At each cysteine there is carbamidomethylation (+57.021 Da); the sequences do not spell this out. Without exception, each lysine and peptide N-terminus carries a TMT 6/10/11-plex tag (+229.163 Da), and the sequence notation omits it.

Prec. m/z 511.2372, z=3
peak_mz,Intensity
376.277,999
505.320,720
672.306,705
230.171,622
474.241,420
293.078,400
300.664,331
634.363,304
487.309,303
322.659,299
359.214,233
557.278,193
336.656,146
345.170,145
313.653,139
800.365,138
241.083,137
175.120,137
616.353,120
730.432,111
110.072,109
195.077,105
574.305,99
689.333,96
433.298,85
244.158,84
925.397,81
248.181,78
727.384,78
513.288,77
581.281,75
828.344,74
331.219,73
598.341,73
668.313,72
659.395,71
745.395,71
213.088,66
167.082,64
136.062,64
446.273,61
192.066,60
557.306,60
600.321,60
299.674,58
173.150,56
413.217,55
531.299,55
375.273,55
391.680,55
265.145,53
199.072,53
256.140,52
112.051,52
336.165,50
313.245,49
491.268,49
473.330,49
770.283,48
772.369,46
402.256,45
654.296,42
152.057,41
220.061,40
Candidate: EDT[Phospho]DQEEK
Chance of being right: 99%
Next best: n/a
Monoisotopic mass: 1530.6856 Da
Precursor error: +2.7 ppm
Explained intensity: 53%
Bonds covered: 6 of 7
Source protein: PC4 and SFRS1-interacting protein (Psip1, Q99JF8)
Location: 120-127
Protein's organism: Mus musculus
Residues the ladder does not order: T3-D4
Identified fragments: 230.171 is tag ion; 244.158 is y2-H2O^2+; 331.219 is a1; 359.214 is b1; 376.277 is y1; 474.241 is b2; 487.309 is y2-H2O; 505.320 is y2; 557.278 is b3-H3PO4; 616.353 is y3-H2O; 634.363 is y3; 672.306 is b4-H3PO4; 745.395 is y4-NH3; 770.283 is b4; 800.365 is b5-H3PO4

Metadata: Species sampled: Mus musculus. The sample: strain: C57BL/6J; material: pancreatic islets.